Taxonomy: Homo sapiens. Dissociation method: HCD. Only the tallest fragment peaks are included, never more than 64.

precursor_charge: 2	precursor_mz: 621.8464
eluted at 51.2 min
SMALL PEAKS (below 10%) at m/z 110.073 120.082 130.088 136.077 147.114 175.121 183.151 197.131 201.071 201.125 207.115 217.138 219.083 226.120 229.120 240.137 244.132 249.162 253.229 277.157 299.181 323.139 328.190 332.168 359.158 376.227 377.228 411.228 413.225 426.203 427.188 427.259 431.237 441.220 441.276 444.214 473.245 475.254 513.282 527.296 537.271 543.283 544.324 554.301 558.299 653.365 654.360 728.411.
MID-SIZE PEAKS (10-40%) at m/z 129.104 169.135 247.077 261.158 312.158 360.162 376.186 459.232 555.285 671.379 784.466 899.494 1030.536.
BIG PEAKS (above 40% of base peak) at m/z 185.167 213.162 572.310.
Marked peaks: y1+ +K = 147.114, y2+ +N = 261.158, y3+ +D = 376.186, y4+ +V = 475.254, y7+ +IVP = 784.466, y8+ +D = 899.494, y9+ +M = 1030.536, b2+ +VL = 213.162, b4+ +MD = 459.232, b6+ +IV = 671.379, y1-H2O+ = 129.104, y1-NH3+ = 130.088, y2-NH3+ = 244.132, y3-NH3+ = 359.158, y5-NH3+ = 555.285, b4-H2O+ = 441.220, b5-H2O+ = 554.301, a2+ = 185.167, a4+ = 431.237, VP-CO internal = 169.135, VP internal = 197.131, DI-CO internal = 201.125, MD-CO internal = 219.083, DI internal = 229.120, MD internal = 247.077, PVD internal = 312.158, DIV internal = 328.190, LMD internal = 360.162, VPVD internal = 411.228, PVDN internal = 426.203, LMDI internal = 473.245
Suggested sequence: VLMDIVPVDNK
Est. probability: 99%
Modifications: none
Error: +7.5 ppm
Bonds covered: 8 of 10
Protein: T-box transcription factor TBX20 (TBX20, Q9UMR3)
Protein positions: 148-158
Measured neutral mass: 1241.678 Da
Residues the ladder does not order: V1-L2, I5-V6